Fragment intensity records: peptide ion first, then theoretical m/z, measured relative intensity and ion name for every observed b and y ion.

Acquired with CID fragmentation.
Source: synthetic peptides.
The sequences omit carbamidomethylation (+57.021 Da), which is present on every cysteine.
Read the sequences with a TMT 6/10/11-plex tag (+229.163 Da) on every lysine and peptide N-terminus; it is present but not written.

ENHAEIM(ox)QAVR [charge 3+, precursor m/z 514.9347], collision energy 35
175.119 | 6 <y1>; 274.187 | 6 <y2>; 305.661 | 78 <b3^2>; 341.180 | 59 <b4^2>
345.224 | 9 <y3>; 359.213 | 9 <b1>; 367.205 | 12 <y6^2>; 405.701 | 100 <b5^2>
462.243 | 31 <b6^2>; 467.245 | 16 <y8^2>; 473.256 | 50 <b2>; 535.774 | 22 <y9^2>
592.796 | 19 <y10^2>; 599.790 | 16 <b8^2>; 610.315 | 38 <b3>; 620.318 | 38 <y5>
635.308 | 25 <b9^2>; 681.352 | 6 <b4>; 684.843 | 9 <b10^2>; 733.403 | 41 <y6>
810.394 | 6 <b5>; 862.445 | 44 <y7>; 933.482 | 12 <y8>

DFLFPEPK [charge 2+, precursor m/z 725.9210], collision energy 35
345.197 | 21 <b1>; 376.276 | 6 <y1>; 473.328 | 100 <y2>; 492.266 | 32 <b2>
602.371 | 3 <y3>; 605.350 | 57 <b3>; 699.424 | 69 <y4>; 752.418 | 55 <b4>
846.492 | 22 <y5>; 849.471 | 3 <b5>; 959.576 | 4 <y6>; 978.513 | 18 <b6>
1106.645 | 3 <y7>

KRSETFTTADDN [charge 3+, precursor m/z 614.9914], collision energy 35
248.088 | 2 <y2>; 363.115 | 2 <y3>; 480.306 | 7 <b4^2>; 530.829 | 7 <b5^2>
535.199 | 2 <y5>; 604.364 | 11 <b6^2>; 654.887 | 20 <b7^2>; 705.411 | 33 <b8^2>
740.930 | 50 <b9^2>; 783.316 | 2 <y7>; 798.443 | 65 <b10^2>; 855.957 | 100 <b11^2>

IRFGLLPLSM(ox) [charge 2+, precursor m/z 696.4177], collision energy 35
253.085 | 10 <y2>; 463.222 | 50 <y4>; 465.310 | 20 <b6^2>; 513.837 | 20 <b7^2>
570.379 | 50 <b8^2>; 613.895 | 80 <b9^2>; 816.529 | 10 <b5>; 929.613 | 100 <b6>
1139.750 | 20 <b8>

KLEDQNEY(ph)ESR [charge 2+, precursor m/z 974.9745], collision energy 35
391.194 | 2 <y3>; 536.824 | 3 <b5^2>; 560.701 | 1 <y8^2>; 587.428 | 18 <b1>
634.223 | 9 <y4>; 658.367 | 6 <b7^2>; 700.512 | 9 <b2>; 763.266 | 4 <y5>
829.555 | 20 <b3>; 844.403 | 3 <b9^2>; 877.309 | 9 <y6>; 887.919 | 8 <b10^2>
944.582 | 100 <b4>; 1005.367 | 3 <y7>; 1072.640 | 4 <b5>; 1120.394 | 10 <y8>
1186.683 | 3 <b6>; 1249.437 | 6 <y9>; 1315.726 | 7 <b7>; 1362.521 | 6 <y10>
1687.798 | 2 <b9>; 1774.830 | 2 <b10>

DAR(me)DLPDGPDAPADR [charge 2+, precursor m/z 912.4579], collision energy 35
345.197 | 3 <b1>; 458.236 | 3 <y4>; 513.775 | 2 <b7^2>; 529.273 | 62 <y5>
586.351 | 1 <b3>; 644.300 | 2 <y6>; 648.325 | 3 <b10^2>; 683.844 | 7 <b11^2>
701.378 | 18 <b4>; 732.370 | 3 <b12^2>; 740.363 | 100 <y14^2>; 798.374 | 92 <y8>
814.462 | 3 <b5>; 825.402 | 5 <b14^2>; 1010.454 | 4 <y10>; 1026.542 | 89 <b7>
1123.538 | 17 <y11>; 1238.565 | 3 <y12>; 1295.643 | 45 <b10>; 1366.680 | 2 <b11>
1479.719 | 2 <y14>; 1649.797 | 15 <b14>